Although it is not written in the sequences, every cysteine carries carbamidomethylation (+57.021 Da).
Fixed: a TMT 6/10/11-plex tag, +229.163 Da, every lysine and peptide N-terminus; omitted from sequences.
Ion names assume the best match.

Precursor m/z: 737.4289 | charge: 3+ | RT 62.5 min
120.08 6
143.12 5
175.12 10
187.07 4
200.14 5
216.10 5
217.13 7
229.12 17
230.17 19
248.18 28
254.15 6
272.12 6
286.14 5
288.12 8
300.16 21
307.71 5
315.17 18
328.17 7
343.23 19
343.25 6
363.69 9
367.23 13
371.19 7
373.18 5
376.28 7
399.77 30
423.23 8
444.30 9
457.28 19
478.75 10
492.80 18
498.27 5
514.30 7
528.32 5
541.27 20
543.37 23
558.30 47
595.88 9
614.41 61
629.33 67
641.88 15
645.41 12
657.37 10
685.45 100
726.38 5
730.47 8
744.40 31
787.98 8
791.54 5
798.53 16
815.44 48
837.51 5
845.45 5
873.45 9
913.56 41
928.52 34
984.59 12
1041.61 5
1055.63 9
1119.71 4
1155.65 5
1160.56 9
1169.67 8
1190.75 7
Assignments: [(175.12, "y1+"), (187.07, "int(DA)"), (216.10, "int(SQ)"), (229.12, "int(LD)"), (230.17, "cleaved tag"), (300.16, "int(ALD)"), (343.25, "b1+"), (371.19, "int(AALD)"), (373.18, "y3-NH3+"), (444.30, "b2+"), (541.27, "y5-NH3+"), (543.37, "b3+"), (558.30, "y5+"), (614.41, "b4+"), (657.37, "y6+"), (685.45, "b5+"), (744.40, "y7+"), (798.53, "b6+"), (815.44, "y8+"), (913.56, "b7+"), (928.52, "y9+"), (984.59, "b8+"), (1041.61, "y10+"), (1055.63, "b9+"), (1155.65, "y11+"), (1169.67, "b10+")]
Leading candidate: ITVAALDAANLLASVPASQR
P(correct): 0.99
Also possible: none
PTMs: only the fixed ones
Calculated mass: 2209.2633 Da
Mass error: +0.7 ppm
Species: Rattus norvegicus
Order not fixed by the main ion series: P16-Q19

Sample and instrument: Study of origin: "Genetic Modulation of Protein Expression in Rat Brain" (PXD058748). Organism(s): Rattus norvegicus. Sample details: material: whole brain. The protease here was trypsin. Spectra were recorded on Orbitrap Fusion using HCD fragmentation.